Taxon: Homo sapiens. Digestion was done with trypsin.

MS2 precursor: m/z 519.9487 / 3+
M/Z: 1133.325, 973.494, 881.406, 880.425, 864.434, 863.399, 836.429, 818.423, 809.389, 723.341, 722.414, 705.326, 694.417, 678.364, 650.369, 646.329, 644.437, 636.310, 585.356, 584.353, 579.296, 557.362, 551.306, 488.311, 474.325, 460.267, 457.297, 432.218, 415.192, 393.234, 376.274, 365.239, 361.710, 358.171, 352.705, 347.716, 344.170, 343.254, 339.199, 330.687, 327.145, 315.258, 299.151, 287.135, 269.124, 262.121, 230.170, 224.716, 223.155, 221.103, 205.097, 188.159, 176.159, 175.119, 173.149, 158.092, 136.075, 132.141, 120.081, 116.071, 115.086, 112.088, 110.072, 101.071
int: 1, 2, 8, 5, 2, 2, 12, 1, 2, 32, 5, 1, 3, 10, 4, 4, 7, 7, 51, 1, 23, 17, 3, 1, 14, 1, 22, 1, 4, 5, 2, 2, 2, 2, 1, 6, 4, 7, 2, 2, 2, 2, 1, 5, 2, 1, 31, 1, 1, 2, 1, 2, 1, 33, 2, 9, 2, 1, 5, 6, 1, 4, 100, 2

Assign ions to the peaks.
110.072: immonium H, 585.356: b3, 175.119: y1, 723.341: y7, 230.170: whole tag, 457.297: b2, 557.362: a3, 836.429: y8, 158.092: y1-17, 636.310: y6, 343.254: b1, 287.135: y2-17, 120.081: immonium F, 722.414: b4, 112.088: immonium R-17, 415.192: y4-17, 694.417: a4, 101.071: immonium Q, 358.171: y3-17, 361.710: b4^2, 315.258: a1, 205.097: GF internal, 818.423: y8-18, 432.218: y4, 262.121: GFG internal, 705.326: y7-18, 352.705: b4-18^2

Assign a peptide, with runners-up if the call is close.
(tmt)-LNQHLSGFGAER - confident, 99%

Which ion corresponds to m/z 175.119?
m/z: 175.119 | Ion: y1 | Description: the last residue (R), charge 1+

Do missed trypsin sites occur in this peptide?
There are none.